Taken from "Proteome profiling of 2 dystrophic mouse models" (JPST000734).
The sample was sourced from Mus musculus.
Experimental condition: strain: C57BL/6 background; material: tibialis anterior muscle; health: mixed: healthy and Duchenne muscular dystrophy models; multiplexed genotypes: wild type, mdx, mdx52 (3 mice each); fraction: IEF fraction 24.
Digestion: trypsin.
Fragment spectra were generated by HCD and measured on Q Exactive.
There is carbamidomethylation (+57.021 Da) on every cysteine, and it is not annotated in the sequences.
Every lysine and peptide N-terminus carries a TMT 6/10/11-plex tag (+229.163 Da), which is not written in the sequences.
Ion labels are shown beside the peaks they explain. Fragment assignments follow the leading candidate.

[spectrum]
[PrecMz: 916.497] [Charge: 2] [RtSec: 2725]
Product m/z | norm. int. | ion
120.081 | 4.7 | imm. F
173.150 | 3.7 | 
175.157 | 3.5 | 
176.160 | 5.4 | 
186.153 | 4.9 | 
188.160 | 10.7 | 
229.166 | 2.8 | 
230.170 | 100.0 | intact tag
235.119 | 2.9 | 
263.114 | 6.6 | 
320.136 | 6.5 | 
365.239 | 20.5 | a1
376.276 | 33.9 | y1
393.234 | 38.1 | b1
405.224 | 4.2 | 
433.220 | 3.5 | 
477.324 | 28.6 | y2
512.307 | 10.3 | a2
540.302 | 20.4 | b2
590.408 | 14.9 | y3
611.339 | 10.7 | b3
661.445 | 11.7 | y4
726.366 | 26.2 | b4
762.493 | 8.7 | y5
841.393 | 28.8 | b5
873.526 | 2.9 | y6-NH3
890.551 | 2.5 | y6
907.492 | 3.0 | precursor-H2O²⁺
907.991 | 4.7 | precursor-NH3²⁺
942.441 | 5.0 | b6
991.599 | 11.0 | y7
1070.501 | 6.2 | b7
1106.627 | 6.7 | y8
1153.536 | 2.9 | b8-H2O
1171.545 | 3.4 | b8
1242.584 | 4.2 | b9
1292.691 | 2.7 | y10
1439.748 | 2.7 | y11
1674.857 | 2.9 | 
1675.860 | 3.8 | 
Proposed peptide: YFADDTQTALTK (99%)
Modified residues: only the fixed ones | Calculated mass: 1830.9769 Da | Protein: E3 UFM1-protein ligase 1 (Ufl1, Q8CCJ3) | Protein positions: 559-570 | Precursor neutral mass: 1830.979 Da | Stretches of unproven order: none